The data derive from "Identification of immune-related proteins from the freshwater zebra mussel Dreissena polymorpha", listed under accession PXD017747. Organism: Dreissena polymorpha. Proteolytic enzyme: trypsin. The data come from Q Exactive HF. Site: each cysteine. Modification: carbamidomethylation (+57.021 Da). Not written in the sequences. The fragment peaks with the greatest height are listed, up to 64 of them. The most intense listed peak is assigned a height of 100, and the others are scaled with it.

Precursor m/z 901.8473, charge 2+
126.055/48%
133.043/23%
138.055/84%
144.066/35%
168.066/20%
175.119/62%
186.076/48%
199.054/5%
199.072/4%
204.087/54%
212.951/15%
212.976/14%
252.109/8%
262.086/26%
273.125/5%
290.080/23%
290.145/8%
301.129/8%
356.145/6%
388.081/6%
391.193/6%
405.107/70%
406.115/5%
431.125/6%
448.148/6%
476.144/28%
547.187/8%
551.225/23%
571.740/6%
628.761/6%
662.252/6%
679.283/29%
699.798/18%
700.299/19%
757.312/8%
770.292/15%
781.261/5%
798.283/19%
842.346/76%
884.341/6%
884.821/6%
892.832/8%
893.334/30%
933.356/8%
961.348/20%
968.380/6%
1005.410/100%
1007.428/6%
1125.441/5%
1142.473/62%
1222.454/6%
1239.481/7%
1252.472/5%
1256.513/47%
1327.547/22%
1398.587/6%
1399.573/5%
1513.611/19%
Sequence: CEDAANHYYQCTDR (0.99)
Theoretical neutral mass: 1801.6784 Da | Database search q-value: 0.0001 | Protein match: Uncharacterized protein (DPMN_176532, A0A9D4E9N2) | Location: 1572-1585 | Taxon: Dreissena polymorpha | Observed mass: 1801.680 Da
Interpreted peaks: [(175.119, "y1"), (290.145, "y2"), (391.193, "y3"), (551.225, "y4"), (679.283, "y5"), (842.346, "y6"), (1005.410, "y7"), (1142.473, "y8"), (571.740, "y8++"), (1256.513, "y9"), (628.761, "y9++"), (1327.547, "y10"), (1398.587, "y11"), (699.798, "y11++"), (1513.611, "y12"), (757.312, "y12++"), (290.080, "b2"), (405.107, "b3"), (476.144, "b4"), (547.187, "b5"), (798.283, "b7"), (961.348, "b8"), (1252.472, "b10"), (662.252, "y5-NH3"), (1125.441, "y8-NH3"), (1239.481, "y9-NH3"), (781.261, "b7-NH3"), (133.043, "a1"), (262.086, "a2"), (448.148, "a4"), (770.292, "a7"), (933.356, "a8"), (893.334, "parent-NH3++"), (252.109, "internal-NH"), (301.129, "internal-HY"), (700.299, "y11++ 13C")]